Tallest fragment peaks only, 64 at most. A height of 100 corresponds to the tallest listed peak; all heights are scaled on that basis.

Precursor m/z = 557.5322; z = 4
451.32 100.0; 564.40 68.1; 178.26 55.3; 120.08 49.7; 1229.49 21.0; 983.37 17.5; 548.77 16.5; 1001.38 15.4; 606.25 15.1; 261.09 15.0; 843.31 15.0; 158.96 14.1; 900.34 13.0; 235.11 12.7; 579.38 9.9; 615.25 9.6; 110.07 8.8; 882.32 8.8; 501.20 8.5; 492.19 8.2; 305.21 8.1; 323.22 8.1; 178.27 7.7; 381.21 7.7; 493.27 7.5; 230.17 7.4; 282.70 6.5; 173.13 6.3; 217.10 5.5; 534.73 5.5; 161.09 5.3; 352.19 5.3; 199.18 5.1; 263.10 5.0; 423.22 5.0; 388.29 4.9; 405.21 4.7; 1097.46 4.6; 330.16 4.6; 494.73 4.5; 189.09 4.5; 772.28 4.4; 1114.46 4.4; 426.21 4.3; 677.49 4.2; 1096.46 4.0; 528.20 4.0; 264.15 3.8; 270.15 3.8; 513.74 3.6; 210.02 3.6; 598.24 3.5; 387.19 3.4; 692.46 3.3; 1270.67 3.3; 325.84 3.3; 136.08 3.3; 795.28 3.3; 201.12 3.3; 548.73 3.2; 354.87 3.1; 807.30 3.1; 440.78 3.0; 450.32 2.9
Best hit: TSDSHEDAGTLDFSSLLK(tmtpro) (prob. 99%)
Chemical formula: C89[13C]7H152N22[15N]2O36 | Calculated monoisotopic mass: 2226.0977 Da | Precursor error: +0.9 ppm | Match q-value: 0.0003 | Protein's organism: Mus musculus | Neutral mass: 2226.100 Da | Order not fixed by the main ion series: T1-S2, D3-H5, E6-D7, F13-S15
Identified fragments:
451.32 100.0 y1; 564.40 68.1 y2; 178.26 55.3 ?; 120.08 49.7 immonium F; 1229.49 21.0 b12; 983.37 17.5 b10-H2O; 548.77 16.5 ?; 1001.38 15.4 b10; 606.25 15.1 b12-H2O++; 261.09 15.0 ?; 843.31 15.0 b8; 158.96 14.1 ?; 900.34 13.0 b9; 235.11 12.7 FS internal; 579.38 9.9 ?; 615.25 9.6 b12++; 110.07 8.8 immonium H; 882.32 8.8 b9-H2O; 501.20 8.5 b10++; 492.19 8.2 b10-H2O++; 305.21 8.1 tag ion; 323.22 8.1 ?; 178.27 7.7 ?; 381.21 7.7 ?; 493.27 7.5 ?; 230.17 7.4 ?; 282.70 6.5 y2++; 173.13 6.3 SL-CO internal; 217.10 5.5 FS-H2O internal; 534.73 5.5 ?; 161.09 5.3 a2; 352.19 5.3 ?; 199.18 5.1 ?; 263.10 5.0 DF internal; 423.22 5.0 ?; 388.29 4.9 ?; 405.21 4.7 ?; 1097.46 4.6 b11-H2O isotope; 330.16 4.6 TLD internal; 494.73 4.5 ?; 189.09 4.5 b2; 772.28 4.4 b7; 1114.46 4.4 b11; 426.21 4.3 ?; 677.49 4.2 y3; 1096.46 4.0 b11-H2O; 528.20 4.0 b5; 264.15 3.8 ?; 270.15 3.8 ?; 513.74 3.6 ?; 210.02 3.6 ?; 598.24 3.5 ?; 387.19 3.4 GTLD internal; 692.46 3.3 ?; 1270.67 3.3 ?; 325.84 3.3 ?; 136.08 3.3 ?; 795.28 3.3 ?; 201.12 3.3 SL internal; 548.73 3.2 b11-H2O++; 354.87 3.1 ?; 807.30 3.1 ?; 440.78 3.0 ?; 450.32 2.9 ?

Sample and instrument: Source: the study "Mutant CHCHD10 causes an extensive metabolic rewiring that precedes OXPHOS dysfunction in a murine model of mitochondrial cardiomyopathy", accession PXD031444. Sample origin: Mus musculus. Experimental condition: material: heart. Digestion was done with trypsin. Precursors were fragmented using HCD; instrument: Orbitrap Fusion Lumos.